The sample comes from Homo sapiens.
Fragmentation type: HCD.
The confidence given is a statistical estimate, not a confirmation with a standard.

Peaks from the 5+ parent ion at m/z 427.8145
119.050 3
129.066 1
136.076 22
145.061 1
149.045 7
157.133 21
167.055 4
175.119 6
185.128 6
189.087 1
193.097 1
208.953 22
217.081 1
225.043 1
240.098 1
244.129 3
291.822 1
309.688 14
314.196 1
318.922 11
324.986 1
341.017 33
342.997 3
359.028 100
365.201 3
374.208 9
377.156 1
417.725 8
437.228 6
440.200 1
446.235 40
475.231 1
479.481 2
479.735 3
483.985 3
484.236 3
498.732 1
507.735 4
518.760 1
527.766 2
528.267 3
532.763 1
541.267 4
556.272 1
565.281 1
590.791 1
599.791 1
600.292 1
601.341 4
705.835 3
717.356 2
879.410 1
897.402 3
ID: AIEQHKTESGYGSESSLRR 0.99
PTMs: none
Formula: C88H143N29O33
Calculated monoisotopic mass: 2134.0403 Da
Precursor mass error: -2.0 ppm
Share of listed intensity explained: 42%
From protein: Ceramide transfer protein (CERT1, Q9Y5P4)
Organism: Homo sapiens
Precursor neutral mass: 2134.036 Da
Order not fixed by the main ion series: A1-I2, E3-Q4, H5-E8, S15-R18
Labelled peaks: imm. Y (136.076) | internal SG (145.061) | a2 (157.133) | y1 (175.119) | b2 (185.128) | internal ES-CO (189.087) | internal ES (217.081) | y5++ (309.688) | y2-NH3 (314.196) | y6-H2O++ (365.201) | y6++ (374.208) | y7++ (417.725) | y8-H2O++ (437.228) | y8++ (446.235) | y9-H2O++ (518.760) | y9++ (527.766) | b10++ (541.267) | y10++ (556.272) | y15+++ (565.281) | y11-H2O++ (590.791) | y11++ (599.791) | y11++ 13C (600.292) | y5-NH3 (601.341) | y13-H2O++ (705.835)